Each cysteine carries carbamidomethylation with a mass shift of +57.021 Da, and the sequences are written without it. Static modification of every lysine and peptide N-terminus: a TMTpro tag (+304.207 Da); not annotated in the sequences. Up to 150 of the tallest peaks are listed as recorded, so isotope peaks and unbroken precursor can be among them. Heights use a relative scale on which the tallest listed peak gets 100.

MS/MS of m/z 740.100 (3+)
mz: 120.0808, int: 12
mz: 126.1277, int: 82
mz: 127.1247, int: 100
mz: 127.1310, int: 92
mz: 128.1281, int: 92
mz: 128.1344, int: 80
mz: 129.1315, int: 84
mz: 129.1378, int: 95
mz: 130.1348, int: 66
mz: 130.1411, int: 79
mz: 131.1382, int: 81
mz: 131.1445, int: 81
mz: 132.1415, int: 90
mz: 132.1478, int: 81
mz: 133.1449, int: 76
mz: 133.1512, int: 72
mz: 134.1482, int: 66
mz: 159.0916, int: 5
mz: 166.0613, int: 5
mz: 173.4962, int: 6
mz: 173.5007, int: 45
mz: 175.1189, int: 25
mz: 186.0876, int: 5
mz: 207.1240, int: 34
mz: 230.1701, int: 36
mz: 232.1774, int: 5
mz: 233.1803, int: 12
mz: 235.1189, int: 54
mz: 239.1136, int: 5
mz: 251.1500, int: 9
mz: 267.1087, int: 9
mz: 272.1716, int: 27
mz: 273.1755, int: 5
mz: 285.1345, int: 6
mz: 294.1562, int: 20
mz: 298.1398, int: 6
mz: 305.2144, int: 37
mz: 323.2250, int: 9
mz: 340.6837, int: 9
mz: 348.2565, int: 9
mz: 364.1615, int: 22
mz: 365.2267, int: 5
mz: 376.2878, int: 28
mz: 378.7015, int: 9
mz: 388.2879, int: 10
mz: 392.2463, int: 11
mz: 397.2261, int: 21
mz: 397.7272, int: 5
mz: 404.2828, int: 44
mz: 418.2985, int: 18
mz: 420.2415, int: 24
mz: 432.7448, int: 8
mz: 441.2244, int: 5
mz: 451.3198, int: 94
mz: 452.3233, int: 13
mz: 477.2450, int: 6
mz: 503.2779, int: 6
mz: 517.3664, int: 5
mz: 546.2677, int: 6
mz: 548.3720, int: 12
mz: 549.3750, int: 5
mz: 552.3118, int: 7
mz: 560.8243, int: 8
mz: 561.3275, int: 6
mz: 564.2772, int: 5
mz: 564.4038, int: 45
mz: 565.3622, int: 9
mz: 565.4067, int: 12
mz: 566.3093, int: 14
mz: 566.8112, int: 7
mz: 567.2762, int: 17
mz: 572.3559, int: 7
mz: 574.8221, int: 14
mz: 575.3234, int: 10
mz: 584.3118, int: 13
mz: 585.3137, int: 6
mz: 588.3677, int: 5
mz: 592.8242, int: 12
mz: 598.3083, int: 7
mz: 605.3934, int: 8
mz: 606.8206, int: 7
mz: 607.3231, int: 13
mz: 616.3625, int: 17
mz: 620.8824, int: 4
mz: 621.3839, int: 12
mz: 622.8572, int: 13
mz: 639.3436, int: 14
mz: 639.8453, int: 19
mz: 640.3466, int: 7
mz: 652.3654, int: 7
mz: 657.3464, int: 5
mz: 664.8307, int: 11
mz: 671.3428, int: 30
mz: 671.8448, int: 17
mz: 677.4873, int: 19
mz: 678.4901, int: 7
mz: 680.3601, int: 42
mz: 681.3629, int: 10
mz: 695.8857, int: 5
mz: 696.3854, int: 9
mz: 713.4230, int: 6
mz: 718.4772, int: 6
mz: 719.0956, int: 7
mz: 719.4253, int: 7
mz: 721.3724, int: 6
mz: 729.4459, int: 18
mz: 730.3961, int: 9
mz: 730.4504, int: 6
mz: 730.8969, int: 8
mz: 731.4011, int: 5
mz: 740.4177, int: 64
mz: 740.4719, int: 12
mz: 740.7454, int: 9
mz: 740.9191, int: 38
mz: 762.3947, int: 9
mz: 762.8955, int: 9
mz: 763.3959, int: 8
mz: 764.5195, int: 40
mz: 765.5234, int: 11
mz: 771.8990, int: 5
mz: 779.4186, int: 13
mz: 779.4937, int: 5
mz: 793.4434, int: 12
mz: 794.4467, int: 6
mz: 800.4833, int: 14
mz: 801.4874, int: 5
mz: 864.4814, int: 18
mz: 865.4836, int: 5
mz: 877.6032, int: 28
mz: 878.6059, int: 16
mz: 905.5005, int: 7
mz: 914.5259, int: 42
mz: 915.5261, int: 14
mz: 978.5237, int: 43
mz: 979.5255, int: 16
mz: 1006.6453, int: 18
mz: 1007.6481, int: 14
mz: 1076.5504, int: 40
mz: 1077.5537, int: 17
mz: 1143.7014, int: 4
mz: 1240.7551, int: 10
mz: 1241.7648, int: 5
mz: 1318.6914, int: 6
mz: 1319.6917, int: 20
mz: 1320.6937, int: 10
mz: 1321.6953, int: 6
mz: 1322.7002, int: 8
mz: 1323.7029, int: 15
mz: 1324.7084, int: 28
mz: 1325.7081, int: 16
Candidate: DM[Oxidation]LLANPHELSLLK [firm]
Mods: oxidation on M2; Theoretical neutral mass: 2217.2688 Da; Bonds covered: 13 of 13; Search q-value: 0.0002; Protein match: DNA damage inducible 1 homolog 2 (Ddi2, A0A8I5Y0Y2); Protein positions: 140-153; Taxon: Rattus norvegicus; Measured neutral mass: 2217.278 Da; Residues whose order the peaks leave open: none
Fragment ions: 127.12 (reporter), 129.14 (reporter), 451.32 (y1), 127.13 (reporter), 128.13 (reporter), 132.14 (reporter), 129.13 (reporter), 126.13 (reporter), 132.15 (reporter), 131.14 (reporter), 131.14 (reporter), 128.13 (reporter), 130.14 (reporter), 133.14 (reporter), 133.15 (reporter), 130.13 (reporter), 134.15 (reporter), 564.40 (y2), 978.52 (b6), 914.53 (b6-CH4SO), 680.36 (b3), 764.52 (y4), 305.21 (tag ion), 671.34 (b9²⁺), 877.60 (y5), 420.24 (b1), 364.16 (int PHE), 677.49 (y3), 864.48 (b5), 729.45 (b4-CH4SO), 1006.65 (y6), 567.28 (b2), 671.84 (b9²⁺ isotope), 616.36 (b3-CH4SO), 979.53 (b6 isotope), 878.61 (y5 isotope), 1007.65 (y6 isotope), 800.48 (b5-CH4SO), 915.53 (b6-CH4SO isotope), 452.32 (y1 isotope), 565.41 (y2 isotope), 793.44 (b4), 765.52 (y4 isotope), 392.25 (a1), 681.36 (b3 isotope), 1240.76 (y8), 762.90 (b11-H2O²⁺ isotope), 762.39 (b11-H2O²⁺), 763.40 (b11-H2O²⁺ 2nd isotope), 598.31 (b8-NH3²⁺), 606.82 (b8²⁺), 678.49 (y3 isotope), 572.36 (y7²⁺), 652.37 (a3), 794.45 (b4 isotope), 730.45 (b4-CH4SO isotope), 503.28 (b2-CH4SO), 713.42 (y10²⁺), 477.25 (int PHEL), 801.49 (b5-CH4SO isotope), 564.28 (int PHELS), 865.48 (b5 isotope), 1241.76 (y8 isotope), 620.88 (y8²⁺), 1143.70 (y7)

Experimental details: Source species: Rattus norvegicus. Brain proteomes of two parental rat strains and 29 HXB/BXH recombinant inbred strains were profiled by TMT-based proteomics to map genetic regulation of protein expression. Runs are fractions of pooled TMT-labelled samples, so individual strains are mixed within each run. Conditions of this sample: material: whole brain. Digestion was done with trypsin. Setup: Orbitrap Fusion, HCD.